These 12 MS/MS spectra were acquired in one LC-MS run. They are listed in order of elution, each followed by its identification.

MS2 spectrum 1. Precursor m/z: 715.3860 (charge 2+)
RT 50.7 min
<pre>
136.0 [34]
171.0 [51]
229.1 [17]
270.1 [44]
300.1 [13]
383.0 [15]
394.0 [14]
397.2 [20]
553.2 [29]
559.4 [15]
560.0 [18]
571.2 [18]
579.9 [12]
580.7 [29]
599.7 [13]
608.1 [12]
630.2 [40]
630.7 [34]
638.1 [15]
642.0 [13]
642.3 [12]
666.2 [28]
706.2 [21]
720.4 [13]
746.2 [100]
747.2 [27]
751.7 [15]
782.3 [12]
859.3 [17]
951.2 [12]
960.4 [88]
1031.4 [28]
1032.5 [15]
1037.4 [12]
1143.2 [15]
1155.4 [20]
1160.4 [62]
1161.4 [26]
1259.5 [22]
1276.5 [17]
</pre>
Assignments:
171.0,b2+
270.1,b3+
553.2,b6-H2O+
571.2,b6+
580.7,y10++
630.2,y11++
642.3,b12++
666.2,b7-H2O+
706.2,p-H2O++
746.2,y6+
747.2,y6+ isotope
859.3,y7+
960.4,y8+
1031.4,y9+
1032.5,y9+ isotope
1155.4,b11+
1160.4,y10+
1161.4,y10+ isotope
1259.5,y11+
Top hit: AVVEATLGEERQK
Assignment confidence: confident, 99%
Backbone bonds with an ion: 8 of 12
Protein: 30S ribosomal protein S1 (rpsA, Q0KDH6)
Location: 177-189
Precursor neutral mass: 1428.757 Da
Residues the ladder does not order: A1-V2, G8-R11

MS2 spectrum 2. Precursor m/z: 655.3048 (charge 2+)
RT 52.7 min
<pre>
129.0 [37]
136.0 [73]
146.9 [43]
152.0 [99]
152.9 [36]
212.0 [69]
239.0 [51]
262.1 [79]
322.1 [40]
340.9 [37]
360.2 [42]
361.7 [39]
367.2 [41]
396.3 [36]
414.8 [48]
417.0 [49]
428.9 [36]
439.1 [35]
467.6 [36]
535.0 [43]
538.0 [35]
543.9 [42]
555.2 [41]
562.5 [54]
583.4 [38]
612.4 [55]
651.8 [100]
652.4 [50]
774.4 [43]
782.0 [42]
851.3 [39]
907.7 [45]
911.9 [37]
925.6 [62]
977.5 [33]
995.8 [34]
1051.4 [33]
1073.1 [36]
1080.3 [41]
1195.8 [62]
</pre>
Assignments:
129.0,y1-H2O+
136.0,imm(Y)
146.9,y1+
212.0,b2-NH3+
360.2,y3+
851.3,y7+
Top hit: NNDDYQSINVK
Assignment confidence: probable, 90%
Backbone bonds with an ion: 3 of 10
Protein: NAD(P)/FAD-dependent oxidoreductase (H16_A0972, Q0KD06)
Location: 492-502
Precursor neutral mass: 1308.595 Da
Residues the ladder does not order: N1-D4, Y5-I8, N9-V10

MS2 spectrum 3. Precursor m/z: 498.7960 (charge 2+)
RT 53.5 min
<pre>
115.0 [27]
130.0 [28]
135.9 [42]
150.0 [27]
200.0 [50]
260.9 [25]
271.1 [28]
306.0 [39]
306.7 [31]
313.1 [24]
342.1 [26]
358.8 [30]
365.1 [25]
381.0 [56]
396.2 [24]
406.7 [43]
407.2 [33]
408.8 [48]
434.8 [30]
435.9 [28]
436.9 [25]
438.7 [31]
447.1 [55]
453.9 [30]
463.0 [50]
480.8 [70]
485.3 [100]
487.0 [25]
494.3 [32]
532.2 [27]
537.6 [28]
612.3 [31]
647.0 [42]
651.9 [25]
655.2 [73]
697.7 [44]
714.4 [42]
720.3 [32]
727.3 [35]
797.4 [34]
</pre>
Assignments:
115.0,a2+
130.0,y1-NH3+
200.0,b3+
271.1,b4+
342.1,b5+
485.3,y4+
655.2,y6+
797.4,y8+
Top hit: AAGAAAVPQLK
Assignment confidence: confident, 99%
Backbone bonds with an ion: 4 of 10
Precursor neutral mass: 995.577 Da
Residues the ladder does not order: A1-G3, A6-V7, P8-K11

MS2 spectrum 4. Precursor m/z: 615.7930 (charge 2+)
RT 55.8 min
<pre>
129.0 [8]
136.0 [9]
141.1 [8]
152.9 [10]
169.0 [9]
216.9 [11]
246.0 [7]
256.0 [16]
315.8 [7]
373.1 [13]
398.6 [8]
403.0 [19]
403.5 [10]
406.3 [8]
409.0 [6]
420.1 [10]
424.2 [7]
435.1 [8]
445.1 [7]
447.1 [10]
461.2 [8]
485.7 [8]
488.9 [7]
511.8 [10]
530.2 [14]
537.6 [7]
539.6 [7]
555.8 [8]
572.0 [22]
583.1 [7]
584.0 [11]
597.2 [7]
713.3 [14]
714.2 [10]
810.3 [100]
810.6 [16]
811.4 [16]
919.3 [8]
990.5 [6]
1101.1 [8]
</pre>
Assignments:
169.0,b2-H2O+
246.0,a3+
256.0,b3-H2O+ or y2-H2O+
373.1,y3+
403.0,b4-H2O+
713.3,y7+
810.3,y8+
Top hit: DASM(ox)PGPADVVR
Assignment confidence: probable, 90%
Backbone bonds with an ion: 3 of 11
Protein: Exodeoxyribonuclease III (xth, Q0KBW7)
Location: 87-98
Precursor neutral mass: 1229.571 Da
Residues the ladder does not order: D1-M4, G6-D9, V10-R12

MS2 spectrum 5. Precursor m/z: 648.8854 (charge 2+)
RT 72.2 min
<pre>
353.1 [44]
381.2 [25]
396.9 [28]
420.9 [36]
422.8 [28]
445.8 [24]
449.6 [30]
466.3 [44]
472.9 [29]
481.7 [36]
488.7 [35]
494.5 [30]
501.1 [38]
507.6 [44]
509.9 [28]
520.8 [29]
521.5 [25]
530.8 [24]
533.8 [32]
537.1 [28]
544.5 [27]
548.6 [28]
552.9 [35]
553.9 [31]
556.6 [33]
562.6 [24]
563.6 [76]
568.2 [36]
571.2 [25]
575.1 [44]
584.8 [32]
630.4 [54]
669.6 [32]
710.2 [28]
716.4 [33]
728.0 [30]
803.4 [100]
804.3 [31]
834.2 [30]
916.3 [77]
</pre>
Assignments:
381.2,b4+
716.4,y6+
803.4,y7+
804.3,y7+ isotope
916.3,y8+
Top hit: LGPLISAVQKDR
Assignment confidence: probable, 90%
Backbone bonds with an ion: 3 of 11
Protein: Aldehyde dehydrogenase family protein (H16_A1919, Q0KAF1)
Location: 318-329
Precursor neutral mass: 1295.756 Da
Residues the ladder does not order: L1-L4, A7-R12

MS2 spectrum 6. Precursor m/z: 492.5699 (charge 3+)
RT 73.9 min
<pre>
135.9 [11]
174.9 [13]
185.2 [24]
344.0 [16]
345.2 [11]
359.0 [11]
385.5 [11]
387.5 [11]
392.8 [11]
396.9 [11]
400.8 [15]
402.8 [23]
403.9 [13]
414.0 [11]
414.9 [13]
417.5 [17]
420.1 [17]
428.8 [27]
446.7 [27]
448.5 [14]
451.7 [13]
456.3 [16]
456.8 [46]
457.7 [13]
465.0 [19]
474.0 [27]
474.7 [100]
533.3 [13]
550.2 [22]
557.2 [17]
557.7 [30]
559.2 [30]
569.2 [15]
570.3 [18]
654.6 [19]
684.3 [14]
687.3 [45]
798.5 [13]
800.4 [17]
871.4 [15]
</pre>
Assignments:
174.9,y1+
400.8,y6++
550.2,y4+
557.7,y9++
687.3,y5+
800.4,y6+
Top hit: M(ox)GASPSELHFEVR
Assignment confidence: confident, 99%
Backbone bonds with an ion: 5 of 12
Protein: LysM peptidoglycan-binding domain-containing protein (H16_A1170, Q0KCG0)
Location: 208-220
Precursor neutral mass: 1474.688 Da
Residues the ladder does not order: M1-S4, P5-E7, F10-V12

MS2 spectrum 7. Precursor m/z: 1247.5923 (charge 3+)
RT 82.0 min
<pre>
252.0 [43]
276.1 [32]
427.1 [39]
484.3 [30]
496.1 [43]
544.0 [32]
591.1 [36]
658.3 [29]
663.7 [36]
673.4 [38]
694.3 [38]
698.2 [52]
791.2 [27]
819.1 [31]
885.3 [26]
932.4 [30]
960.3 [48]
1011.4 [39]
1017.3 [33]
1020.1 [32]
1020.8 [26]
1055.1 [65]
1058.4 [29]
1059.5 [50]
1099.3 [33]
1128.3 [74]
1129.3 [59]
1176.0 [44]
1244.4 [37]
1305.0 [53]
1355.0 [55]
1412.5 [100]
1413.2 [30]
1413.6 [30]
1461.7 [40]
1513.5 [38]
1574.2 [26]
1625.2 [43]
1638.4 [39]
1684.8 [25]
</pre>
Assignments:
276.1,b2+
496.1,y4+
658.3,y12++
791.2,a7+
819.1,b7+
885.3,y16++
932.4,b8+
1020.1,y19++
1055.1,y20++
1059.5,y9+
1176.0,y23++
1244.4,y11+
1355.0,y28++
1412.5,y13+
1461.7,y30++
1513.5,y14+
1574.2,y32-H2O++
Top hit: M(ox)QTAQNEITTGGAAAGIAPTAQQTPANAANTNYPDHK
Assignment confidence: probable, 90%
Backbone bonds with an ion: 14 of 36
Protein: Ribonucleoside-diphosphate reductase (nrdA, Q0K6R1)
Location: 1-37
Precursor neutral mass: 3739.755 Da
Residues the ladder does not order: M1-Q2, T3-E7, T10-A14, A15-I17, P19-A21, N27-A28, A29-Y33, P34-K37

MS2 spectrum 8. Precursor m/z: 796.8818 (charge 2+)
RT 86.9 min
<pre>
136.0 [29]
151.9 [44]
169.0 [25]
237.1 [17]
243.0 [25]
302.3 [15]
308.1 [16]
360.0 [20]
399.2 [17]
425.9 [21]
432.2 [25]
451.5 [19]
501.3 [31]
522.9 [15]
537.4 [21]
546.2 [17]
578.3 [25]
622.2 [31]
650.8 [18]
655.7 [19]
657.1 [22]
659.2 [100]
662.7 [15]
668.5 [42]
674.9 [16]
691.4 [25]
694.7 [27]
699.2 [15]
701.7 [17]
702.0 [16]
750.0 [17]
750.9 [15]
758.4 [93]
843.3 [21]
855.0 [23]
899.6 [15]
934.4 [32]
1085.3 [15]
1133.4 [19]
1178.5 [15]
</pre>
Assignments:
432.2,a5+
501.3,y5+
659.2,y7+
758.4,y8+
934.4,b9+
1133.4,y11+
Top hit: ASGEDDFLVGTPTAGR
Assignment confidence: probable, 90%
Backbone bonds with an ion: 4 of 15
Precursor neutral mass: 1591.749 Da
Residues the ladder does not order: A1-D5, D6-L8, G10-T11, P12-R16

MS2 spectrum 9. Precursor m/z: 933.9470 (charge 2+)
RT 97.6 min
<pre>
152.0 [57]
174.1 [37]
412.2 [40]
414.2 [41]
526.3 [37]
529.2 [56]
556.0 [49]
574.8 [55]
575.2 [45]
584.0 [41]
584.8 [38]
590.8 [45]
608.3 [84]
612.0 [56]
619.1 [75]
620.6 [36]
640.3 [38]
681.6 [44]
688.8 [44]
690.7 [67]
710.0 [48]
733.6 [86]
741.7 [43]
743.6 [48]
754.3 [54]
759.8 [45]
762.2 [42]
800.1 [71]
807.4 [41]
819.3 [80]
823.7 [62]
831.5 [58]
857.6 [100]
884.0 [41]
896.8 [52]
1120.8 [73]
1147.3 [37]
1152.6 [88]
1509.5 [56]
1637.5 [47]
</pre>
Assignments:
619.1,y5+
690.7,y12++
819.3,y7+
1147.3,b11+
1509.5,y13+
1637.5,y15+
Top hit: TQGAEGEVFEVTPPSYR
Assignment confidence: probable, 90%
Backbone bonds with an ion: 6 of 16
Protein: Phenylalanine--tRNA ligase beta subunit (pheT, Q0KBY8)
Location: 445-461
Precursor neutral mass: 1865.879 Da
Residues the ladder does not order: T1-Q2, G3-A4, G6-E10, P13-R17

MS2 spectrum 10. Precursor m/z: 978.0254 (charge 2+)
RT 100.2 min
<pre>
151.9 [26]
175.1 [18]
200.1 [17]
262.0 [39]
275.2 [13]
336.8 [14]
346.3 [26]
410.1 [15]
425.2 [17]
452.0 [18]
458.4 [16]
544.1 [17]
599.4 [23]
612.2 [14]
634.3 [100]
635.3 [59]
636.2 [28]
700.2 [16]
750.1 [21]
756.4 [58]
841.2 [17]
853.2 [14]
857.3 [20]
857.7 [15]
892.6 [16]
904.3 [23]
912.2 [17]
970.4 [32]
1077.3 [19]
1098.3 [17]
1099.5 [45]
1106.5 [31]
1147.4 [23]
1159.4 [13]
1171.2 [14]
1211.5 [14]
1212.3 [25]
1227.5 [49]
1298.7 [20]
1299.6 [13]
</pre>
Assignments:
200.1,b2+
275.2,y2+
346.3,y3+
425.2,b5-H2O+
544.1,b6+
700.2,a8+
756.4,y7+
857.3,y8+
970.4,y9+
1098.3,b11+
1099.5,y10+
1227.5,y11+
1298.7,y12+
1299.6,y12+ isotope
Top hit: AQADGTLAQEITPVTIAQK
Assignment confidence: confident, 99%
Backbone bonds with an ion: 10 of 18
Protein: Beta-ketoadipyl-CoA thiolase (pcaF, Q0K4S3)
Location: 195-213
Precursor neutral mass: 1954.036 Da
Residues the ladder does not order: A1-Q2, A3-T6, P13-I16, Q18-K19

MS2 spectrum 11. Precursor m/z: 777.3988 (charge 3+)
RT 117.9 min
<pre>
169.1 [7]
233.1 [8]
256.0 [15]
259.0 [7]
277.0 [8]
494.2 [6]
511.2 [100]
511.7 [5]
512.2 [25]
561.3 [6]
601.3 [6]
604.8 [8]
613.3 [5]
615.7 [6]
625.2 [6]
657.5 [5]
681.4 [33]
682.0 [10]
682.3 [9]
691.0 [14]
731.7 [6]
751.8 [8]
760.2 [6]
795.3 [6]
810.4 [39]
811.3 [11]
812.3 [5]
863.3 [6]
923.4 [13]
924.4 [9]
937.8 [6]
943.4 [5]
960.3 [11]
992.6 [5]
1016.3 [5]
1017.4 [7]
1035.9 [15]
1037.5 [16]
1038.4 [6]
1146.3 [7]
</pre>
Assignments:
256.0,y5++
259.0,b2-H2O+
277.0,b2+
494.2,y5-NH3+
511.2,y5+
657.5,y12++
681.4,y7+
751.8,b14-H2O++
810.4,y8+
811.3,y8+ isotope
923.4,y9+
924.4,y9+ isotope
943.4,b9-NH3+
960.3,b9+
1017.4,b10+
1037.5,y10+
1038.4,y10+ isotope
1146.3,b11+
Top hit: EM(ox)ASGNKLLGEFNLEGIPPAAR
Assignment confidence: probable, 90%
Backbone bonds with an ion: 9 of 21
Protein: Chaperone protein DnaK (dnaK, Q0K757)
Location: 447-468
Precursor neutral mass: 2329.175 Da
Residues the ladder does not order: E1-M2, A3-L9, G16-I17, P18-R22

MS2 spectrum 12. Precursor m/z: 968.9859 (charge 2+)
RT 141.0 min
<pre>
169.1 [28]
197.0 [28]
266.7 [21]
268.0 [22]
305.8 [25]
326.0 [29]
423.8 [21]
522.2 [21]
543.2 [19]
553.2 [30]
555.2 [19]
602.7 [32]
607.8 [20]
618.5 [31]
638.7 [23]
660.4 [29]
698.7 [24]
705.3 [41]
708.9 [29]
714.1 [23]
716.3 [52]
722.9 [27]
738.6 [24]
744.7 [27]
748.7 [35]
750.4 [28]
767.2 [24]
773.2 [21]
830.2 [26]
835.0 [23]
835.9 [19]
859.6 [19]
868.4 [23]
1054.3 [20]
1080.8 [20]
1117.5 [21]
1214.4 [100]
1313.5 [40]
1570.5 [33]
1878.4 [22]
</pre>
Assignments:
268.0,b3+
555.2,y4+
607.8,y10++
705.3,b7-H2O+
767.2,y6-H2O+
1214.4,y10+
1313.5,y11+
1570.5,y13+
Top hit: GIPVEQVAEQTTENFFK
Assignment confidence: probable, 90%
Backbone bonds with an ion: 5 of 16
Protein: Mg-dependent DNase (H16_A1573, Q0KBB6)
Location: 237-253
Precursor neutral mass: 1935.957 Da
Residues the ladder does not order: G1-P3, E5-Q6, A8-E13, N14-K17

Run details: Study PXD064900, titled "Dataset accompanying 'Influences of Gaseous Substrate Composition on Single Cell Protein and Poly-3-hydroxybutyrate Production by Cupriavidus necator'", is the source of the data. Source organism: Cupriavidus necator H16. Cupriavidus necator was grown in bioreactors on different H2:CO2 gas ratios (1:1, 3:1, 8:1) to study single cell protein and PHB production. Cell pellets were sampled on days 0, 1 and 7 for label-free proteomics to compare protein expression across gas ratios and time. The sample: strain: H16 (ATCC 17699); material: cell pellet; medium: defined minimal medium DSM 55 modified. Cleaved with trypsin. Mass spectrometer used: Orbitrap Fusion Lumos. Fragment masses are of low resolution, good to about 0.5 m/z.